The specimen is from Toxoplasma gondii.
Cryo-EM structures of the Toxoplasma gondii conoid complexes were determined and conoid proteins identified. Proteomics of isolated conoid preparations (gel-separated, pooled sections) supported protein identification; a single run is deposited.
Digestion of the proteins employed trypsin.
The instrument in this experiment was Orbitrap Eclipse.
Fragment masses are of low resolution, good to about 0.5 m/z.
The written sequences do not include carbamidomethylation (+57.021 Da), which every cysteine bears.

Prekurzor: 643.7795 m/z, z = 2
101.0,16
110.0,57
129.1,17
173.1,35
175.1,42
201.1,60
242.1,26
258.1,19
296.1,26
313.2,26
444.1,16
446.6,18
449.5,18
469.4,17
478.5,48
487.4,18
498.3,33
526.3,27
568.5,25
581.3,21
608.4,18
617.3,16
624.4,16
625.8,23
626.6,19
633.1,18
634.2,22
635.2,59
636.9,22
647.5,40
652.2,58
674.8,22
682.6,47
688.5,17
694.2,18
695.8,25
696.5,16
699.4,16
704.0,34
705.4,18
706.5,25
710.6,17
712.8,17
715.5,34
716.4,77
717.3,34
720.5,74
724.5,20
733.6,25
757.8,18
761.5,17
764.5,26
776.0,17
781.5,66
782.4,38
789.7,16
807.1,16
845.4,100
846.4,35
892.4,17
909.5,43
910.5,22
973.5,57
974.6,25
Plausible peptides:
1. EALQEAM(ox)CYR (prob. 0.99)
Theoretical neutral mass: 1285.5431 Da
Mass error: +1.0 ppm
Share of listed intensity explained: 32%
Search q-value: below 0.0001
Taxon: Toxoplasma gondii
Neutral mass: 1285.544 Da
Fragment assignments: 173.1 (a2), 175.1 (y1), 201.1 (b2), 296.1 (b3-H2O), 487.4 (y7^2), 498.3 (y3), 624.4 (b6-H2O), 635.2 (precursor-H2O^2), 716.4 (y5), 717.3 (y5+i), 845.4 (y6), 846.4 (y6+i), 973.5 (y7), 974.6 (y7+i)